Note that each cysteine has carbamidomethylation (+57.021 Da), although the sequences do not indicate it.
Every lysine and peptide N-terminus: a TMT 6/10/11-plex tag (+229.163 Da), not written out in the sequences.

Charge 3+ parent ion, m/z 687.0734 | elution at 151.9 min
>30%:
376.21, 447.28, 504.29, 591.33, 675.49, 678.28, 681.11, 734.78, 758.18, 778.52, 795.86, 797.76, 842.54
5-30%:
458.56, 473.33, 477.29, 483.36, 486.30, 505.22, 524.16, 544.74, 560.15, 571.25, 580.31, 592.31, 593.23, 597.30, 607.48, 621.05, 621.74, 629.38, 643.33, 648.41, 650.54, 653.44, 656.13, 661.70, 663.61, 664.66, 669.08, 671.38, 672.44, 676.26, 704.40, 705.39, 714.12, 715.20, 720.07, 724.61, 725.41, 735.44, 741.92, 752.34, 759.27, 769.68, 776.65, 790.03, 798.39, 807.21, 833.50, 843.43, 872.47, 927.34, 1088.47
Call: ESISIIDTPGILSGAK (near certain)
Theoretical neutral mass: 2058.1978 Da | Intensity explained: 49% | Bonds covered: 8 of 15 | Source protein: EH domain-containing protein 2 (EHD2, Q9NZN4) | Location: 147-162 | Organism: Homo sapiens | Observed mass: 2058.198 Da | Termini: one end was not made by the enzyme
Peak assignments: b15++ at 842.54; b11++ at 678.28; y3 at 504.29; b13++ at 778.52; y1 at 376.21; b12++ at 734.78; y4 at 591.33; y2 at 447.28; p-H2O+++ at 681.11; y5 at 704.40; b8 at 1088.47; y8++ or y3-H2O at 486.30; b10++ at 621.74; b8++ at 544.74; b6 at 872.47; y4 M+1 at 592.31; y3 M+1 at 505.22; y5 M+1 at 705.39

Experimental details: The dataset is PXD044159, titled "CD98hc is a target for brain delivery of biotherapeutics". Material from Homo sapiens was analysed. The peptides result from digestion with trypsin. Mass spectrometer: Orbitrap Fusion. Fragmentation method: CID. Fragment m/z values are accurate only to about 0.5.